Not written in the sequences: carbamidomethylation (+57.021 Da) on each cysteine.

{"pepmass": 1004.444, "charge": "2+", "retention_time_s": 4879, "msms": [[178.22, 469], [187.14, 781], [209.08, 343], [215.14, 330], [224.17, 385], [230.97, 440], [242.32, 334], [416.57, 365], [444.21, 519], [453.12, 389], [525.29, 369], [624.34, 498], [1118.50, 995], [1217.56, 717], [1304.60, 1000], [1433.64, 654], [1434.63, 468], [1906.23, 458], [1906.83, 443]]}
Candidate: TLNDMESVDSEYYNSLK (firm)
Cleavages seen: 8 of 16
Protein match: E3 ubiquitin-protein ligase NEDD4-like (NEDD4L, Q96PU5)
Location: 745-761
Organism: Homo sapiens
Observed mass: 2006.873 Da
Fragment assignments:
- y5, 624.34
- y9, 1118.50
- y10, 1217.56
- y11, 1304.60
- y12, 1433.64
- y16, 1906.83
- b2, 215.14
- b4, 444.21
- a2, 187.14

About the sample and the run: Sampled organism(s): Homo sapiens. Sample details: material: retinal pigment epithelium, organelle-enriched fraction; clinical group: early AMD (Minnesota Grading System stage 2). Enzyme: trypsin. MS instrument: Orbitrap Fusion Lumos.